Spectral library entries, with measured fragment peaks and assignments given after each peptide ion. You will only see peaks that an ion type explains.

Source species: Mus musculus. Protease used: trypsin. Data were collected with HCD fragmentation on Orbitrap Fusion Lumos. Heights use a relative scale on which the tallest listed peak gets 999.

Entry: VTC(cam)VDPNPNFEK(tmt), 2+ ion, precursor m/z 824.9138
133.043 / 157 (immonium C(cam))
173.128 / 31 (a2)
183.113 / 26 (b2-18)
184.108 / 29 (internal-PN-28)
201.123 / 36 (b2)
212.103 / 161 (internal-PN)
213.087 / 16 (internal-DP)
230.170 / 113 (cleaved tag)
232.111 / 144 (internal-C(cam)V-28)
234.091 / 12 (internal-TC(cam)-28)
244.075 / 13 (internal-TC(cam)-18)
260.106 / 75 (internal-C(cam)V)
262.086 / 94 (internal-TC(cam))
327.130 / 18 (internal-DPN)
343.144 / 223 (b3-18)
359.172 / 29 (internal-PNF)
361.154 / 71 (b3)
375.134 / 206 (internal-C(cam)VD)
376.276 / 232 (y1)
460.222 / 11 (b4)
476.181 / 62 (internal-TC(cam)VD)
487.308 / 28 (y2-18)
488.214 / 16 (internal-PNFE)
505.319 / 196 (y2)
537.792 / 15 (y7^2)
557.239 / 15 (b5-18)
570.267 / 11 (internal-PNPNF)
575.250 / 19 (b5)
634.376 / 11 (y3-18)
652.387 / 238 (y3)
749.403 / 45 (y4-17)
766.430 / 134 (y4)
845.472 / 32 (y5-18)
846.456 / 42 (y5-17)
863.483 / 999 (y5)
960.499 / 45 (y6-17)
977.525 / 122 (y6)
1056.566 / 25 (y7-18)
1057.552 / 64 (y7-17)
1074.578 / 596 (y7)
1171.595 / 13 (y8-18)
1172.577 / 24 (y8-17)
1189.605 / 127 (y8)
1288.675 / 20 (y9)
Certainty: 99%

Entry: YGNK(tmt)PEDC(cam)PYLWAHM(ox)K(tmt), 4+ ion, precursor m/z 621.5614
133.043 / 45 (immonium C(cam))
136.076 / 826 (immonium Y)
159.092 / 72 (immonium W)
193.097 / 49 (a2)
221.092 / 153 (b2)
230.170 / 999 (cleaved tag)
298.690 / 92 (y3-64^2)
330.689 / 70 (y3^2)
335.136 / 42 (b3)
342.130 / 113 (internal-PED)
346.701 / 36 (b4^2)
366.208 / 27 (y4^2)
374.208 / 64 (internal-PYL)
376.276 / 234 (y1)
421.155 / 65 (internal-C(cam)PY)
459.313 / 331 (y2-64)
483.790 / 28 (y6-64^2)
502.161 / 104 (internal-PEDC(cam))
515.791 / 30 (y6^2)
523.312 / 116 (y2)
529.330 / 309 (internal-GNK(tmt))
536.182 / 35 (internal-DC(cam)PY)
588.806 / 34 (y7-17^2)
596.372 / 324 (y3-64)
613.848 / 110 (y8-64^2)
631.324 / 31 (internal-PYLWA)
645.847 / 53 (y8^2)
660.371 / 106 (y3)
664.398 / 128 (a4)
667.409 / 322 (y4-64)
692.393 / 153 (b4)
731.408 / 122 (y4)
762.277 / 45 (internal-PEDC(cam)PY)
853.488 / 293 (y5-64)
917.489 / 99 (y5)
966.571 / 94 (y6-64)
1030.569 / 27 (y6)
1129.632 / 37 (y7-64)
1226.686 / 60 (y8-64)
1227.689 / 60 (y8-64 13C)
Certainty: 99%

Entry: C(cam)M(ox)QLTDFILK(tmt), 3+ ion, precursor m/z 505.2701
120.081 / 377 (immonium F)
133.043 / 14 (a1)
199.181 / 20 (internal-IL-28)
227.175 / 12 (internal-IL)
230.170 / 107 (cleaved tag)
242.150 / 17 (internal-QL)
244.075 / 25 (b2-64)
276.101 / 32 (internal-M(ox)Q)
308.074 / 163 (b2)
359.250 / 12 (y1-17)
372.134 / 58 (b3-64)
376.276 / 620 (y1)
389.185 / 22 (internal-M(ox)QL)
408.138 / 13 (a3)
418.121 / 20 (b3-18)
419.106 / 28 (b3-17)
436.132 / 206 (b3)
458.225 / 21 (internal-QLTD)
485.218 / 12 (b4-64)
489.360 / 999 (y2)
521.222 / 35 (a4)
531.206 / 13 (b4-18)
532.190 / 18 (b4-17)
549.216 / 104 (b4)
602.444 / 106 (y3)
632.253 / 35 (b5-18)
650.265 / 15 (b5)
701.292 / 13 (b6-64)
747.279 / 48 (b6-18)
765.290 / 90 (b6)
848.361 / 14 (b7-64)
894.348 / 15 (b7-18)
912.359 / 15 (b7)
Certainty: 99%

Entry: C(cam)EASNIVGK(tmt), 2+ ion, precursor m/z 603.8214
133.043 / 77 (a1)
200.139 / 24 (internal-NI-28)
202.082 / 40 (internal-SN)
228.134 / 14 (internal-NI)
230.170 / 128 (cleaved tag)
262.086 / 223 (a2)
272.070 / 26 (b2-18)
273.119 / 31 (internal-ASN)
290.081 / 331 (b2)
315.166 / 29 (internal-SNI)
343.107 / 22 (b3-18)
361.118 / 270 (b3)
376.276 / 135 (y1)
386.204 / 26 (internal-ASNI)
420.156 / 11 (a4)
430.139 / 61 (b4-18)
433.297 / 744 (y2)
448.150 / 44 (b4)
514.355 / 13 (y3-18)
532.366 / 999 (y3)
544.182 / 40 (b5-18)
545.166 / 26 (b5-17)
562.193 / 26 (b5)
645.450 / 245 (y4)
647.283 / 10 (a6)
657.266 / 14 (b6-18)
658.250 / 30 (b6-17)
675.277 / 22 (b6)
742.466 / 25 (y5-17)
759.493 / 177 (y5)
829.497 / 26 (y6-17)
846.525 / 205 (y6)
899.551 / 12 (y7-18)
900.535 / 26 (y7-17)
917.562 / 151 (y7)
Certainty: 99%

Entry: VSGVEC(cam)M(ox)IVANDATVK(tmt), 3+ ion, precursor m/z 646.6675
159.113 / 51 (a2)
171.113 / 30 (internal-VA)
173.128 / 95 (internal-TV-28)
183.113 / 21 (internal-TV-18)
186.087 / 57 (internal-AN)
187.107 / 52 (b2)
201.123 / 58 (internal-TV)
202.082 / 21 (internal-ND-28)
226.118 / 113 (b3-18)
229.118 / 42 (internal-VE)
230.077 / 89 (internal-ND)
230.170 / 158 (cleaved tag)
233.131 / 34 (internal-M(ox)I-28)
244.129 / 81 (b3)
261.126 / 26 (internal-M(ox)I)
290.080 / 42 (internal-EC(cam))
301.114 / 133 (internal-AND)
308.073 / 115 (internal-C(cam)M(ox))
315.203 / 75 (a4)
343.198 / 30 (b4)
360.195 / 39 (internal-M(ox)IV)
373.172 / 41 (internal-SGVE)
376.276 / 999 (y1)
400.182 / 30 (internal-VAND)
419.105 / 155 (internal-EC(cam)M(ox)-18)
421.157 / 122 (internal-C(cam)M(ox)I)
437.116 / 79 (internal-EC(cam)M(ox))
472.240 / 35 (b5)
475.344 / 738 (y2)
520.225 / 43 (internal-C(cam)M(ox)IV)
550.200 / 59 (internal-EC(cam)M(ox)I)
558.381 / 27 (y3-18)
576.392 / 762 (y3)
629.418 / 92 (y4-18)
632.270 / 43 (b6)
715.308 / 51 (b7-64)
744.445 / 66 (y5-18)
751.311 / 33 (a7)
761.296 / 34 (b7-18)
762.456 / 125 (y5)
779.306 / 216 (b7)
828.392 / 46 (b8-64)
858.488 / 54 (y6-18)
874.380 / 49 (b8-18)
876.499 / 98 (y6)
892.390 / 193 (b8)
927.460 / 23 (b9-64)
929.525 / 92 (y7-18)
930.517 / 32 (y7-17)
947.535 / 110 (y7)
991.458 / 50 (b9)
1028.593 / 32 (y8-18)
1029.579 / 20 (y8-17)
1046.605 / 25 (y8)
Certainty: 99%